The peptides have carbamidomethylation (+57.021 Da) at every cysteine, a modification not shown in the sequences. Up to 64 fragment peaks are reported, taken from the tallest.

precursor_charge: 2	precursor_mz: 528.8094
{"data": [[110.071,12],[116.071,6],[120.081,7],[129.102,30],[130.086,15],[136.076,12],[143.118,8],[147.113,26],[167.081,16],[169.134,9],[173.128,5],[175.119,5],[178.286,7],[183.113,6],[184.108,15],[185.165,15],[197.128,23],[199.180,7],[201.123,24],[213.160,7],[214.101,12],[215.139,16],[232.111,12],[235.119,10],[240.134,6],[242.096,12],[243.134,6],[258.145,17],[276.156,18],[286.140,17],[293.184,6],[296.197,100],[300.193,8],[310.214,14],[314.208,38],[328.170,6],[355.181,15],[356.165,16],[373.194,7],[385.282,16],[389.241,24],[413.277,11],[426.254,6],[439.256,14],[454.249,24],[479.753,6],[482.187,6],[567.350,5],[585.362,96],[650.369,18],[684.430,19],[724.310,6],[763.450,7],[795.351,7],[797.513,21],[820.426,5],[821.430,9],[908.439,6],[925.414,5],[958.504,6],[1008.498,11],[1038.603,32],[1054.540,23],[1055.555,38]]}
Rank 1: QMLVPVIEK
Assignment confidence: very high, 99%
Close rivals: none in contention
Modifications: none; Theoretical neutral mass: 1055.6049 Da; Explained intensity: 51%; Bonds covered: 6 of 8; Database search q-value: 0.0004; Neutral mass: 1055.604 Da; Termini: one end was not made by the enzyme; Residues the ladder does not order: Q1-M2, P5-V6
Annotation:
mz,ion
129.10,y_1-H2O
130.09,y_1-NH3
147.11,y_1
232.11,a_2
242.10,b_2-H2O
258.15,y_2-H2O
276.16,y_2
293.18,y_5²⁺
296.20,internal VPV
310.21,internal LVP
355.18,b_3-H2O
356.17,b_3-NH3
373.19,b_3
389.24,y_3
439.26,internal PVIE
454.25,b_4-H2O
567.35,y_5-H2O
585.36,y_5
650.37,b_6-H2O
684.43,y_6
763.45,b_7-H2O
797.51,y_7

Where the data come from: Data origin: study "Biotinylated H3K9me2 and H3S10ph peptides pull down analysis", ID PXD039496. Species sampled: Mus musculus. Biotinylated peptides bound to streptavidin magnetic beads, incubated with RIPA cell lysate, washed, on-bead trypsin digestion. Sample details: strain: EGFP-SSC cell line; material: spermatogonial stem cell lysate; time: 48 h differentiation co-culture; extract: biotin-streptavidin peptide pull-down, on-bead digest. Proteolysis: trypsin. Run on Orbitrap Fusion Lumos. Charge deconvolution was applied to those fragments whose charge was readable.